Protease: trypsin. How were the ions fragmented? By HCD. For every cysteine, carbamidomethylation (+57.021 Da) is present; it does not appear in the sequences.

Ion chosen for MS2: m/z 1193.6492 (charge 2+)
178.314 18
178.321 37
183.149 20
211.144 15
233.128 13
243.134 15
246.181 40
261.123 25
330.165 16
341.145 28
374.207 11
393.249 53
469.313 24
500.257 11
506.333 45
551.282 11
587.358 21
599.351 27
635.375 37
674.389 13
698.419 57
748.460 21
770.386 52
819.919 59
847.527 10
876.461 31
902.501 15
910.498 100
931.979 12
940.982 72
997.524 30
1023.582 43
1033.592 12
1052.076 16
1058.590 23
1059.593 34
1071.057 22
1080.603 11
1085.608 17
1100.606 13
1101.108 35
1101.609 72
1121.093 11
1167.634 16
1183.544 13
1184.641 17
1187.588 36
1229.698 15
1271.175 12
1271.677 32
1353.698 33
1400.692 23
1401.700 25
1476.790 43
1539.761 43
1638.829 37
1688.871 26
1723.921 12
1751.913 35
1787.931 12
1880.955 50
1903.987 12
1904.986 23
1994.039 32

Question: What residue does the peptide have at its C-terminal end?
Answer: That is lysine (K).

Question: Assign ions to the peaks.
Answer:
b(8) 910.498
b(18)++ 940.982
b(16)++ 819.919
b(6) 698.419
y(3) 393.249
b(15)++ 770.386
b(18) 1880.955
y(4) 506.333
b(15) 1539.761
y(14) 1476.790
b(9) 1023.582
y(2) 246.181
b(16) 1638.829
y(5) 635.375
b(17) 1751.913
b(13) 1353.698
b(19) 1994.039
b(17)++ 876.461
b(19)++ 997.524
b(5) 599.351
y(16) 1688.871
b(20)++ 1071.057
y(6) 748.460
precursor-H2O++ 1184.641
y(20)++ 1085.608
b(11) 1167.634
b(3) 330.165
internal EL 243.134
a(17) 1723.921
y(9) 1033.592
y(17) 1787.931
b(18)-H2O++ 931.979
b(10) 1080.603
y(7) 847.527

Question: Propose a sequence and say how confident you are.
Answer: SELIRVPDIGSGEGEVIELFVK, 99%

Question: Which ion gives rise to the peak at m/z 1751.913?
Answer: The peak at m/z 1751.913 is the ion b(17), which here means the first 17 residues (SELIRVPDIGSGEGEVI), charge 1+.

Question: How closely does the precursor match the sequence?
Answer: Calculated m/z 1193.6468 implies an error of +2.0 ppm.

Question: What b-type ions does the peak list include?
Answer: b3, b5, b6, b8, b9, b10, b11, b13, b15, b16, b17, b18, b19 and b20.

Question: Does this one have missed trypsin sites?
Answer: After R5; 1 in total.